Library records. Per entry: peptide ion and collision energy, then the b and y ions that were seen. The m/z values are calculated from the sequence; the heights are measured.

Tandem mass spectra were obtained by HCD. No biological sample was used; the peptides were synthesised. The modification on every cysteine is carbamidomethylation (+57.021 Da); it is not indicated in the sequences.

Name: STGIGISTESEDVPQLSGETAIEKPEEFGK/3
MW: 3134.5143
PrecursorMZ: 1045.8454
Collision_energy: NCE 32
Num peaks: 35
189.087 114 b2
204.134 66 y2
246.108 212 b3
351.203 102 y3
359.193 92 b4
416.214 188 b5
480.245 62 y4
529.298 83 b6
538.785 28 y9 2+
624.827 43 y11 2+
706.341 651 y6
717.859 39 y13 2+
761.375 83 y14 2+
817.917 54 y15 2+
834.436 227 y7
930.473 999 y17 2+
963.478 232 y8
980.007 86 y18 2+
1037.521 80 y19 2+
1076.562 183 y9
1102.042 57 y20 2+
1145.558 115 y21 2+
1147.599 138 y10
1210.079 49 y22 2+
1248.647 146 y11
1260.603 40 y23 2+
1276.590 41 b13
1304.119 170 y24 2+
1360.661 43 y25 2+
1377.690 38 y12
1389.172 123 y26 2+
1434.711 155 y13
1521.743 291 y14
1634.827 104 y15
1859.938 508 y17

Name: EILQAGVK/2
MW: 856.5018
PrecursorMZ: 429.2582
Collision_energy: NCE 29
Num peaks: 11
147.113 222 y1
243.134 88 b2
246.181 54 y2
251.653 11 y5 2+
303.203 263 y3
308.195 150 y6 2+
364.737 10 y7 2+
374.240 769 y4
502.298 552 y5
615.382 999 y6
728.466 33 y7

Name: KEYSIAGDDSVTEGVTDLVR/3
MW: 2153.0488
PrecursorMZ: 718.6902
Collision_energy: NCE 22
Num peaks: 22
175.119 177 y1
258.145 78 b2
274.187 84 y2
387.271 52 y3
444.743 73 y8 2+
495.267 288 y9 2+
502.298 233 y4
533.738 103 b10 2+
583.272 59 b11 2+
603.346 763 y5
621.324 174 b5
633.796 152 b12 2+
692.361 125 b6
702.414 215 y6
726.828 152 b14 2+
759.436 999 y7
864.410 105 b8
888.479 330 y8
948.963 77 y18 2+
989.526 537 y9
1066.469 191 b10
1165.537 275 b11

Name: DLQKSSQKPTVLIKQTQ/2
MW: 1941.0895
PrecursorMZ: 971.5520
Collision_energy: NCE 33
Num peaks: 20
147.076 479 y1
229.118 415 b2
248.124 145 y2
357.177 369 b3
376.183 197 y3
504.278 999 y4
572.304 218 b5
617.362 249 y5
663.375 109 b12 2+
730.446 208 y6
783.964 115 b14 2+
787.394 112 b7
793.467 105 y14 2+
847.994 514 b15 2+
898.517 308 b16 2+
915.489 499 b8
1027.615 289 y9
1212.658 150 b11
1325.742 226 b12
1370.800 110 y12

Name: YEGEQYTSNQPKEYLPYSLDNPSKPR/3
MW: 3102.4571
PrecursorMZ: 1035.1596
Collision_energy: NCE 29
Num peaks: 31
175.119 32 y1
272.172 129 y2
293.113 295 b2
350.135 129 b3
479.177 119 b4
507.272 45 y9 2+
584.352 182 y5
607.236 132 b5
637.330 711 y11 2+
693.872 111 y12 2+
698.394 336 y6
770.299 78 b6
775.404 51 y13 2+
777.839 85 b13 2+
813.421 176 y7
915.913 73 b15 2+
926.505 116 y8
952.499 307 y16 2+
1013.537 194 y9
1073.550 87 y18 2+
1117.066 142 y19 2+
1167.590 358 y20 2+
1176.601 88 y10
1200.480 126 b10
1249.122 290 y21 2+
1273.654 999 y11
1313.151 174 y22 2+
1386.738 93 y12
1470.704 54 y25 2+
1549.801 50 y13
1830.818 87 b15

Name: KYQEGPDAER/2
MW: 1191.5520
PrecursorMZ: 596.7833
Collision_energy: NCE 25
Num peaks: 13
175.119 185 y1
292.166 52 b2
375.199 302 y3
420.224 40 b3
532.736 157 y9 2+
549.267 66 b4
587.278 999 y5
644.300 294 y6
773.342 276 y7
818.368 203 b7
901.401 404 y8
1018.448 118 b9
1064.464 551 y9

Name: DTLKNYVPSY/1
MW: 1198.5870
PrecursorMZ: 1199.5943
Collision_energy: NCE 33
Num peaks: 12
182.081 19 y1
217.082 263 b2
269.113 66 y2
330.166 165 b3
366.166 456 y3
458.261 307 b4
465.234 92 y4
572.304 886 b5
735.367 999 b6
834.436 700 b7
870.436 67 y7
1018.520 37 b9